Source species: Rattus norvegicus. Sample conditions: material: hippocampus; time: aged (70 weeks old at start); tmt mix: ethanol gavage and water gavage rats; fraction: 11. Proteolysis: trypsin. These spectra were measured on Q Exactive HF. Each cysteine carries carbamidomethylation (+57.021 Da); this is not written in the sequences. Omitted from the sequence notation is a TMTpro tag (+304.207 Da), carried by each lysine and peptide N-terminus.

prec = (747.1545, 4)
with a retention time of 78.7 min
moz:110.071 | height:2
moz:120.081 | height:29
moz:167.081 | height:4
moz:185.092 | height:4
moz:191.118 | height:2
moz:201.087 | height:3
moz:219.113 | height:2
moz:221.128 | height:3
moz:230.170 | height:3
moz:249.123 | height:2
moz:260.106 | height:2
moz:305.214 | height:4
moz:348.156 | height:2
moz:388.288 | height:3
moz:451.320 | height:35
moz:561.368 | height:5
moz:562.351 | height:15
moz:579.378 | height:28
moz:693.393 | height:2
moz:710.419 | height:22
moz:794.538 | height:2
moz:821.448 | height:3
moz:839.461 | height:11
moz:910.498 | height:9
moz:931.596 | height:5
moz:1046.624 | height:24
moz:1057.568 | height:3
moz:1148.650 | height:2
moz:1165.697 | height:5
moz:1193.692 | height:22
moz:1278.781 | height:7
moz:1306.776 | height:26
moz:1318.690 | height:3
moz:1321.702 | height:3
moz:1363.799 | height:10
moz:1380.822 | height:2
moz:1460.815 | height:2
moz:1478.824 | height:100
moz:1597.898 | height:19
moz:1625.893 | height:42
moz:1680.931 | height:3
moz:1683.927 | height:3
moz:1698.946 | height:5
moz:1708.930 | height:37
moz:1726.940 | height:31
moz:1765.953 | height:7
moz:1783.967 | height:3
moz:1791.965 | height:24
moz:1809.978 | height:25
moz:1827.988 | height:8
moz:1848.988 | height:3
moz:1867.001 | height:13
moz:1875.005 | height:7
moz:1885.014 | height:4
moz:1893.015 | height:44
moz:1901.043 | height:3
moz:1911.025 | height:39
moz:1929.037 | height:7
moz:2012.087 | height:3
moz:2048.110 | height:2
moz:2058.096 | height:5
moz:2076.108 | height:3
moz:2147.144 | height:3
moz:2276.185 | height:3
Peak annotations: H immonium (110.071); F immonium (120.081); int(FA-CO) (191.118); int(AE) (201.087); int(FA) (219.113); int(FT-CO) (221.128); int(FT) (249.123); int(MQ) (260.106); tag ion (305.214); int(FAE) (348.156); y1 (451.320); y2-H2O (561.368); y2-NH3 (562.351); y2 (579.378); y3-NH3 (693.393); y3 (710.419); b2 (794.538); y4-H2O (821.448); y4 (839.461); y5 (910.498); b3 (931.596); b4 (1046.624); y6 (1057.568); a5 (1165.697); b5 (1193.692); a6 (1278.781); b6 (1306.776); b7 (1363.799); b8-H2O (1460.815); b8 (1478.824); a9 (1597.898); b9 (1625.893); a10 (1698.946); b10-H2O (1708.930); b10 (1726.940); b11-H2O (1809.978); b11 (1827.988); a12 (1901.043); b12-H2O (1911.025); b12 (1929.037); a13 (2048.110); b13-H2O (2058.096); b13 (2076.108); b14 (2147.144); b15 (2276.185)
Best match: GKHDFIGDFTTTFAEMQK
Match probability: 99%
Modifications: only the fixed ones; Chemical formula: C117[13C]21H212N26[15N]6O38S; Monoisotopic mass: 2984.5888 Da; Matched intensity: 82%; Backbone bonds with an ion: 16 of 17; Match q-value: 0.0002; Protein match: Copine-7 (Cpne7, H1UBN0); Neutral mass: 2984.589 Da; Order taken from the database: G1-K2